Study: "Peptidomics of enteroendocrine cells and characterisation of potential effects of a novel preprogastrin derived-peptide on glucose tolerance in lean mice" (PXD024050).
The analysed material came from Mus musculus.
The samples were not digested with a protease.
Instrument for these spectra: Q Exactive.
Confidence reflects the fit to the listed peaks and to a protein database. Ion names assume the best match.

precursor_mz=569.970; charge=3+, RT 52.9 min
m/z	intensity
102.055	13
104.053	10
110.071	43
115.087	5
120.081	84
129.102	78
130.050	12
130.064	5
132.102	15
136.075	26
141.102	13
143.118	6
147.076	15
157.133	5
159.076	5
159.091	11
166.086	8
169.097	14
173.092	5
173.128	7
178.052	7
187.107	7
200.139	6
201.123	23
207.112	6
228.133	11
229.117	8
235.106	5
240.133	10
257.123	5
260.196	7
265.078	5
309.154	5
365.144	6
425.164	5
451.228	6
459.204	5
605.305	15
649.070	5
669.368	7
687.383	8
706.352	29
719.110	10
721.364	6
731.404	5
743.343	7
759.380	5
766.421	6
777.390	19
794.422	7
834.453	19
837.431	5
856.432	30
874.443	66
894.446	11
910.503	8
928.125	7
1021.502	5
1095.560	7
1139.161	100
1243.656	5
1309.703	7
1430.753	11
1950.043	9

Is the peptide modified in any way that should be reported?
Yes, it carries carbamidomethylation on C12.

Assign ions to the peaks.
132.102 y1, 260.196 y2, 605.305 y5, 706.352 y6, 777.390 y7, 874.443 y8, 1021.502 y9, 687.383 b6, 834.453 b7, 759.380 y7-H2O, 856.432 y8-H2O, 1430.753 y13-H2O, 669.368 b6-H2O, 104.053 immonium M, 120.081 immonium F

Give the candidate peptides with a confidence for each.
MKLNISFPATGC[Carbamidomethyl]QKL
Confidence in the match: confident, 99%
Other contenders: none

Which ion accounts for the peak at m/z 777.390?
At m/z 777.390: y7, corresponding to the last 7 residues (ATGCQKL), charge 1+.

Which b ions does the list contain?
b6 and b7.

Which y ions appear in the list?
y1, y2, y5, y6, y7, y8 and y9.

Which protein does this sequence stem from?
Small ribosomal subunit protein eS6 (Rps6, P62754), residues 1 to 15.